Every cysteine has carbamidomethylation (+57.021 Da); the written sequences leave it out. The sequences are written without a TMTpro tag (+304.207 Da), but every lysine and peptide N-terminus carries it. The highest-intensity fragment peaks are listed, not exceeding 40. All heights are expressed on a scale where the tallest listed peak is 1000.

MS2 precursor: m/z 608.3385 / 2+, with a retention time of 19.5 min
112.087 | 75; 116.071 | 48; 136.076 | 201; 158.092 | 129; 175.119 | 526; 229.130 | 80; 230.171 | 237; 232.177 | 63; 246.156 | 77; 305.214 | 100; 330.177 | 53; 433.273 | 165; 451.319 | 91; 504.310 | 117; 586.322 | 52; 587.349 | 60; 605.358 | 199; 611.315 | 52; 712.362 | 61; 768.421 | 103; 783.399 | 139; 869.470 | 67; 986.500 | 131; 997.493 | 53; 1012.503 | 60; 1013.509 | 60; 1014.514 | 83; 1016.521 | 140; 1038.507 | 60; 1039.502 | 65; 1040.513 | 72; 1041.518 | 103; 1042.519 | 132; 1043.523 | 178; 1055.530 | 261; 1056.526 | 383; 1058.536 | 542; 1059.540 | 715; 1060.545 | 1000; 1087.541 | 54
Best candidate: QATYTTAR (confidence 99%)
Theoretical neutral mass: 1214.6580 Da | Precursor mass error: +3.7 ppm | Matched intensity: 32% | Backbone bonds with an ion: 7 of 7 | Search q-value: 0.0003 | Protein match: Mitochondrial dicarboxylate/tricarboxylate transporter DTC (DTC, Q9C5M0) | Residues: 76-83 | Protein's organism: Arabidopsis thaliana | Residues whose order the peaks leave open: none
Annotation: 112.087 [immonium R-NH3]; 136.076 [immonium Y]; 158.092 [y1-NH3]; 175.119 [y1]; 229.130 [y2-NH3]; 246.156 [y2]; 305.214 [tag ion]; 330.177 [y3-NH3]; 433.273 [b1]; 504.310 [b2]; 587.349 [b3-H2O]; 605.358 [b3]; 611.315 [y5]; 712.362 [y6]; 768.421 [b4]; 783.399 [y7]; 869.470 [b5]

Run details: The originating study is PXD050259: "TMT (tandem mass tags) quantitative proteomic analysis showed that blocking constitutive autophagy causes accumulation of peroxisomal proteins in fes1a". Species of origin: Arabidopsis thaliana. The protein sample was treated with trypsin for digestion. The instrument in this experiment was Q Exactive HF; ions were fragmented by HCD.